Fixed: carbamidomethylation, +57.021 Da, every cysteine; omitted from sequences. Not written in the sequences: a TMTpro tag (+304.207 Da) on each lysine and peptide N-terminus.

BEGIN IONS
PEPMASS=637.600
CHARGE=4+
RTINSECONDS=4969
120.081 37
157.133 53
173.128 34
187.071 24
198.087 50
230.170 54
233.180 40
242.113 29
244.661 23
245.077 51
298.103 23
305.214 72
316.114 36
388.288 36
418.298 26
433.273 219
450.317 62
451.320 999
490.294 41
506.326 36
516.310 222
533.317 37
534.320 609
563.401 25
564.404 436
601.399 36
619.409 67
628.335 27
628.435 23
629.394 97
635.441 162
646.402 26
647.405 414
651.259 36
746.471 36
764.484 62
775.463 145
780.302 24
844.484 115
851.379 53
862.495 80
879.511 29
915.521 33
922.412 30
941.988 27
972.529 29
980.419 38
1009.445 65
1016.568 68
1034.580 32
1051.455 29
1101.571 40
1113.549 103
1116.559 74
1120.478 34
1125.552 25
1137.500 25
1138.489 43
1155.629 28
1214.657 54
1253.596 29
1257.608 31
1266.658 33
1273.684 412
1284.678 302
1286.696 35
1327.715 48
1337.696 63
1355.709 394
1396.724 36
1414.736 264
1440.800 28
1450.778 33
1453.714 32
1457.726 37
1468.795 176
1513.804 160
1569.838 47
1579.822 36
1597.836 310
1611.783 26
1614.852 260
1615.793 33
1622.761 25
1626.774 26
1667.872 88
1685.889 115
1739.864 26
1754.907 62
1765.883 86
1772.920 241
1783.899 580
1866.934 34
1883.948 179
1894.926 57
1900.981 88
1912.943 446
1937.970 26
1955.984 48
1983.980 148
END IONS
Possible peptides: {"QTLQSATVEAIEADEAIK + a sodium ion in place of a proton (+21.982 Da) (site open)": "90%"}
Protein: Protein phosphatase 3 catalytic subunit alpha (Ppp3ca, P63329); Observed mass: 2546.371 Da
Marked peaks: y1 at 451.320; y2 at 564.404; y3 at 635.441; y4 at 764.484; y5 at 879.511; y10 at 1414.736; y11 at 1513.804; y12 at 1614.852; y13 at 1685.889; y14 at 1772.920; y15 at 1900.981; b1 at 433.273; b2 at 534.320; b3 at 647.405; b4 at 775.463; b5 at 862.495; b7 at 1034.580; b9 at 1284.678; b10 at 1355.709; b11 at 1468.795; b12 at 1597.836; b14 at 1783.899; b15 at 1912.943; b16 at 1983.980; y4-H2O at 746.471; y10-H2O at 1396.724; y13-H2O at 1667.872; y14-H2O at 1754.907; y15-NH3 at 1883.948; y15-H2O++ at 941.988; b2-H2O at 516.310; b3-H2O at 629.394; b5-H2O at 844.484; b6-H2O at 915.521; b7-H2O at 1016.568; b9-H2O at 1266.658; b10-H2O at 1337.696; b11-H2O at 1450.778; b12-H2O at 1579.822; b14-H2O at 1765.883; b15-H2O at 1894.926; a2 at 506.326; a3 at 619.409; a10 at 1327.715; a11 at 1440.800; a12 at 1569.838; a16 at 1955.984; int(AD) at 187.071; int(DE) at 245.077; int(EAD-H2O) at 298.103; int(EAD) at 316.114; cleaved tag at 305.214

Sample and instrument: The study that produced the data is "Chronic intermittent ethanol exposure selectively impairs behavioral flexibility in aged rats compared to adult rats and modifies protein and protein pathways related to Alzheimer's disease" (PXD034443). The biological source of the sample is Rattus norvegicus. Experimental condition: material: hippocampus; time: aged (70 weeks old at start); tmt mix: ethanol gavage and water gavage rats; fraction: 16. The proteins had been digested by trypsin. Measurements were performed with Q Exactive HF as the instrument.